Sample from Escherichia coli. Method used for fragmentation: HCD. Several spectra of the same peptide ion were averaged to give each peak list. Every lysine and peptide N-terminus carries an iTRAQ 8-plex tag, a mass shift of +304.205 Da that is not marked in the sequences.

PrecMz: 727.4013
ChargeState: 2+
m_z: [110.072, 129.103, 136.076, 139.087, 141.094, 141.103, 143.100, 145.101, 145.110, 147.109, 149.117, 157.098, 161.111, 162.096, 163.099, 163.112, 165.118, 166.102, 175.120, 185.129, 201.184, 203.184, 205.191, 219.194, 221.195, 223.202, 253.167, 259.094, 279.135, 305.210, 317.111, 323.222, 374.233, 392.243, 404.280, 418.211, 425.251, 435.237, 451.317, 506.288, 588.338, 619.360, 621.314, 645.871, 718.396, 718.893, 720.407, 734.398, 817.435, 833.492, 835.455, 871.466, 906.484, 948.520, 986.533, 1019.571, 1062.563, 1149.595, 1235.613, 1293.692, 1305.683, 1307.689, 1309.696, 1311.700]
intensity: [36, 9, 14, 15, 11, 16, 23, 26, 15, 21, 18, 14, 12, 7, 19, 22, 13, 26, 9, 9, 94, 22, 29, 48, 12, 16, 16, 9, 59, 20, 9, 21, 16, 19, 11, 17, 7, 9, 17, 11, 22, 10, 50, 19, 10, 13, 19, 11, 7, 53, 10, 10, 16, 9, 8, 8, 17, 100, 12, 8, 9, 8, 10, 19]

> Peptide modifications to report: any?
Nope.

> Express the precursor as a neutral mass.
That works out to 1452.788 Da: (m/z − 1.00728) × 2.

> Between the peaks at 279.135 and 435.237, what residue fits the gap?
It works out to 156.102, which fits arginine (R) (residue mass 156.101).

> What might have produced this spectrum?
SNDITALRPY
Confidence in the match: high

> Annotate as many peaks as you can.
y2 279.135; y7 833.492; b3 621.314; b8^2+ 588.338; cleaved tag 305.210; y6 720.407; b1 392.243; y9 1062.563; y3-17 418.211; b6 906.484; Y immonium 136.076; parent-17^2+ 718.893; b4 734.398; b2 506.288; b5 835.455; y5 619.360; parent-18^2+ 718.396; y3 435.237; y8 948.520; b7 1019.571; b5-18 817.435

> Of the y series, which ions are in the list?
y2, y3, y5, y6, y7, y8 and y9.

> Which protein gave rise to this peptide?
Uncharacterized lipoprotein YbjP (ybjP, P75818), residues 57 to 66.

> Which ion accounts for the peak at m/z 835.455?
The signal at m/z 835.455 corresponds to b5, namely the first 5 residues (SNDIT), charge 1+.

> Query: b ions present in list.
b1, b2, b3, b4, b5, b6, b7 and b8.